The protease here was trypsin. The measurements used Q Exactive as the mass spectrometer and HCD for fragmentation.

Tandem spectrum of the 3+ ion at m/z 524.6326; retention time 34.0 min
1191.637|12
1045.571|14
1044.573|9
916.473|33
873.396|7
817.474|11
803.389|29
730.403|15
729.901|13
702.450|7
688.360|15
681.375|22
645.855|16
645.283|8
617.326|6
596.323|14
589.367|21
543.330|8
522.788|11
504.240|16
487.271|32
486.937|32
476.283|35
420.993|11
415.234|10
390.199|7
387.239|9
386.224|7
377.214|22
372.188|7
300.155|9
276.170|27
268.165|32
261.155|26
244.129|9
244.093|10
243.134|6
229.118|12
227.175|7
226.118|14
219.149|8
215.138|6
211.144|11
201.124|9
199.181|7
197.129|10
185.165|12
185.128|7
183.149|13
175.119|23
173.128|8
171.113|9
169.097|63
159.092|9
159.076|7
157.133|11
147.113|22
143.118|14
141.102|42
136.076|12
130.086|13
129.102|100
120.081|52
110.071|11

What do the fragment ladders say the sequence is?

Precursor m/z 524.6326 at 3+ works out to 1570.876 Da neutral mass.

y ions: C-terminus first, starting mass water plus a proton (19.018):
y1 147.113: +128.095 = K
y2 261.155: +114.042 = N
y3 390.199: +129.044 = E
y4 504.240: +114.041 = N
y5 617.326: +113.086 = L/I
y6 688.360: +71.034 = A
y7 803.389: +115.029 = D
y8 916.473: +113.084 = L/I
y9 1044.573: +128.100 = K
y10 1191.637: +147.064 = F
Beyond the last y ion, up to the whole peptide (MH+): 380.25 = an unassigned stretch

These singly charged ions give only part of the sequence: <gap 380.25>FKLDALNENK. Each L may be isoleucine.

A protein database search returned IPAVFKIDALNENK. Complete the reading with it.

380.25 Da is IPAV, whose residues add up to 380.242.
Peptide mass: 1570.872 Da (calculated).

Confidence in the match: almost certain, 99%
Interpreted peaks:
Imm-F: 120.081
y1-H2O: 129.102
y1-NH3: 130.086
y1: 147.113
a2: 183.149
b2: 211.144
y2-NH3: 244.129
y2: 261.155
int PAV: 268.165
int IDA: 300.155
y3-H2O: 372.188
y3: 390.199
int PAVF: 415.234
y13+++: 486.937
y13+++ isotope: 487.271
y4: 504.240
y9++: 522.788
int PAVFK: 543.330
y10++: 596.323
y5: 617.326
y11++: 645.855
y12++: 681.375
y6: 688.360
y13++: 729.901
y13++ isotope: 730.403
y7: 803.389
y8: 916.473
y9: 1044.573
y10: 1191.637